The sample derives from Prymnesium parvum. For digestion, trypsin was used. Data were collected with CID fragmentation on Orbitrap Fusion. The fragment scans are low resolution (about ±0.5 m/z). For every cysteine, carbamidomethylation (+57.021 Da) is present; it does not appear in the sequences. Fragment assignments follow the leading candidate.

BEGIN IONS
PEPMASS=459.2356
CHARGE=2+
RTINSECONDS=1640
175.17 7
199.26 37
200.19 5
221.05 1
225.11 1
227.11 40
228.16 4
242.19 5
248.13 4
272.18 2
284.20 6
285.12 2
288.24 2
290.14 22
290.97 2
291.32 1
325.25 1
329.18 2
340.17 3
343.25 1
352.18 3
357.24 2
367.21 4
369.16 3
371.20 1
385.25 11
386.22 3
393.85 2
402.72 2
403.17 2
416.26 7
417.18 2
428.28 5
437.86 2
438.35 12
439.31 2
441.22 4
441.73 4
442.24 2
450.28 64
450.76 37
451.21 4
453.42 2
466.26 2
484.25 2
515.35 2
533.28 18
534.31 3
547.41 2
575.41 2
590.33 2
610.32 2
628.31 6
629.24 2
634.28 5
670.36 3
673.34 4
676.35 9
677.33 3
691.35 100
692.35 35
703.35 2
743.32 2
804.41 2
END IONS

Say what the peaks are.
y7 691.35
precursor-H2O²⁺ 450.28
b2 227.11
a2 199.26
y7 13C 692.35
y2 290.14
y5 533.28
b5-H2O 438.35
b4 385.25
y1 175.17
b7 628.31
b3 284.20
a5 428.28
y6 634.28
b4-H2O 367.21
y7-H2O 673.34
y5 13C 534.31
b4 13C 386.22
y8²⁺ 402.72
y8 804.41
b5-H2O 13C 439.31
b7 13C 629.24

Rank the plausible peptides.
LLGTAGDDR [confident, 99%]

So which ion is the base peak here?
What appears at m/z 691.35 is y7, namely the last 7 residues (GTAGDDR), charge 1+.

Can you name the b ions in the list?
b2, b3, b4 and b7.

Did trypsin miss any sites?
There are none.